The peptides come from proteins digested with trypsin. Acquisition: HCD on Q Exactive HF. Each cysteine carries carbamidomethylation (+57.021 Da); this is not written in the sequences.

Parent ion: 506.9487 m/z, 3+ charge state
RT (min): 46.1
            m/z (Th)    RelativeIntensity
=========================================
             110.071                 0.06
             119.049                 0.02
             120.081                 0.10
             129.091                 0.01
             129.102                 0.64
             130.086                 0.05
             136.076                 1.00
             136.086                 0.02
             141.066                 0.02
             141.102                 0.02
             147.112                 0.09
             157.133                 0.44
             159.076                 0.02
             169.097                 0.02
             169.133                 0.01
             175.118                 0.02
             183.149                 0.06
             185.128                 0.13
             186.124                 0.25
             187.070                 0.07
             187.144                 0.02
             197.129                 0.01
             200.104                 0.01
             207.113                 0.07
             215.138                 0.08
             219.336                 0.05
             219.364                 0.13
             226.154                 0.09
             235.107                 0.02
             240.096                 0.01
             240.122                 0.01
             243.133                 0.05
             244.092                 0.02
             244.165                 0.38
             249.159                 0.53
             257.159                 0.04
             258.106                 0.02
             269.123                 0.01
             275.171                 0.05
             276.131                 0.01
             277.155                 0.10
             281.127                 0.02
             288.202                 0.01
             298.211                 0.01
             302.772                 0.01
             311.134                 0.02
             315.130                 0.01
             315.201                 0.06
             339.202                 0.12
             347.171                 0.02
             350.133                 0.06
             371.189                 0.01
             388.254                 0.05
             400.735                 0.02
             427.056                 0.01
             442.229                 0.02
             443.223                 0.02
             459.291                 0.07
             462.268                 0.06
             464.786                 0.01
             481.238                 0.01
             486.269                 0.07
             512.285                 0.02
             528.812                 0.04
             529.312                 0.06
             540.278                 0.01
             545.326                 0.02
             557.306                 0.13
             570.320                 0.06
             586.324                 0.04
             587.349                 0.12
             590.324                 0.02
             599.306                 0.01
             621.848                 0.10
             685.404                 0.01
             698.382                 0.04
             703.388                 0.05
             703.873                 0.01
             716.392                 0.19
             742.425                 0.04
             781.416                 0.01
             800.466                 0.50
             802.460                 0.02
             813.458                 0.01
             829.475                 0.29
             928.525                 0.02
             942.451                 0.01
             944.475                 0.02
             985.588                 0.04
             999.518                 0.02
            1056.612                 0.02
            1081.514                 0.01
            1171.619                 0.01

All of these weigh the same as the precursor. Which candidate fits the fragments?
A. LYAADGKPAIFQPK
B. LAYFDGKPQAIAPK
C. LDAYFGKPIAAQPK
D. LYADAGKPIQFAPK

The peptide is LYADAGKPIQFAPK (D).

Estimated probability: 99%
Annotated peaks:
* 120.081 = imm F
* 129.102 = y1-H2O
* 130.086 = y1-NH3
* 136.076 = imm Y
* 141.102 = internal-AP-CO
* 147.112 = y1
* 159.076 = internal-AD-CO
* 169.097 = internal-AP
* 186.124 = internal-GK
* 187.070 = internal-AD
* 207.113 = internal-YA-CO
* 226.154 = y2-H2O
* 235.107 = internal-YA
* 244.092 = internal-DAG
* 244.165 = y2
* 249.159 = a2
* 257.159 = internal-AGK
* 258.106 = internal-ADA
* 277.155 = b2
* 315.130 = internal-ADAG
* 315.201 = y3
* 339.202 = internal-PIQ
* 347.171 = internal-QFA
* 350.133 = internal-YAD
* 400.735 = y7(2+)
* 462.268 = y4
* 464.786 = y8(2+)
* 486.269 = internal-PIQF
* 528.812 = y10(2+)
* 557.306 = internal-PIQFA
* 586.324 = y11(2+)
* 590.324 = y5
* 621.848 = y12(2+)
* 703.388 = y13(2+)
* 800.466 = y7
* 985.588 = y9
* 1056.612 = y10